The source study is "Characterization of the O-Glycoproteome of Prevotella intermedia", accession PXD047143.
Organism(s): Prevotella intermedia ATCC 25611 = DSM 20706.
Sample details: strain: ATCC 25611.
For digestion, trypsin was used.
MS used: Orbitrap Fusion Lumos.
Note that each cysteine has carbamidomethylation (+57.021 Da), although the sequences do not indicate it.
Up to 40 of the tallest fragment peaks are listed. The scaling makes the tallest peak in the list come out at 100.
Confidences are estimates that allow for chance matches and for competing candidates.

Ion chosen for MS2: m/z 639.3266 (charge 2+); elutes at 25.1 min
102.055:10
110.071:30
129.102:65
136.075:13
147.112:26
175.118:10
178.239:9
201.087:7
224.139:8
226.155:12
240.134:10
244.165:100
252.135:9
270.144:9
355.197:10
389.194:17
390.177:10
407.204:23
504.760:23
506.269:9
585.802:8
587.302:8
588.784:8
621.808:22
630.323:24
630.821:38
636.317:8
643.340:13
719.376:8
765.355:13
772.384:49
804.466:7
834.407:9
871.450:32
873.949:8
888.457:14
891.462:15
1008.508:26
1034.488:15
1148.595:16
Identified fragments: {"147.112": "y1 +K", "244.165": "y2 +P", "643.340": "y7", "772.384": "y8 +E", "871.450": "y9 +V", "1008.508": "y10 +H", "504.760": "y10 2+", "270.144": "b2 +[+42.0106]-LN", "407.204": "b3 +H", "506.269": "b4 +V", "834.407": "b8", "1034.488": "b10 +AE", "129.102": "y1-H2O", "226.155": "y2-H2O", "355.197": "y3-H2O", "252.135": "b2-H2O", "389.194": "b3-H2O", "390.177": "b3-NH3", "630.323": "precursor-H2O 2+", "201.087": "AE internal", "102.055": "immonium E", "110.071": "immonium H", "630.821": "precursor-H2O 2+ isotope"}
Candidates:
* [+42.0106]-LNHVEGAAAEPK (65%)
Measured neutral mass: 1276.639 Da